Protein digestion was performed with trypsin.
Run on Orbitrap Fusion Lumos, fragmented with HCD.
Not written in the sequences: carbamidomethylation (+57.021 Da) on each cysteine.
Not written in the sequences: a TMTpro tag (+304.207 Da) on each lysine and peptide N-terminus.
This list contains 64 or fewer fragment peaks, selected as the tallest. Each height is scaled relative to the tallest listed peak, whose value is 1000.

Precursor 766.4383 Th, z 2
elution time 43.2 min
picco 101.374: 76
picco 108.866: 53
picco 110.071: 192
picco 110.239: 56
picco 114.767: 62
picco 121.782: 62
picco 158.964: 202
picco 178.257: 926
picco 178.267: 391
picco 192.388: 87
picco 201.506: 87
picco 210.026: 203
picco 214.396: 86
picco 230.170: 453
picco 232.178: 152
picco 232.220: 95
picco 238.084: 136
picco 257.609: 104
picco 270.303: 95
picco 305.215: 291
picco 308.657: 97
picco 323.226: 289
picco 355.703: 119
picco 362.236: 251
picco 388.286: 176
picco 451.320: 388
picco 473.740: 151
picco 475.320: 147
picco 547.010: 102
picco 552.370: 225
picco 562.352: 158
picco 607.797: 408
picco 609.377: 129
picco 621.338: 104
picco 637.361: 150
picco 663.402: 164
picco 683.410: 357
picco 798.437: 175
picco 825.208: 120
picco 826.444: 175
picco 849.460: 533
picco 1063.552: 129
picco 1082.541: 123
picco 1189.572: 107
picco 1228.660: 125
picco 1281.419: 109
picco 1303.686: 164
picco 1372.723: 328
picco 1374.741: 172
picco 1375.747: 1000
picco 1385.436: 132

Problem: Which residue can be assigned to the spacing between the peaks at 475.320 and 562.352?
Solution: A residue mass of 87.032, that of serine (S), matches the observed gap of 87.032.

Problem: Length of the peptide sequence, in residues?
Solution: A total of 9 residues.

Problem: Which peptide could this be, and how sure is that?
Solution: GLSTADMTK
Estimated probability: 99%
Alternatives: nothing close

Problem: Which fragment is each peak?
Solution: b6 = 849.460 | y1 = 451.320 | y3 = 683.410 | whole tag = 305.215 | b1 = 362.236 | y2 = 552.370 | y4 = 798.437 | b4 = 663.402 | b3 = 562.352 | b2 = 475.320 | b8-H2O = 1063.552

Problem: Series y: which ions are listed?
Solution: y1, y2, y3 and y4.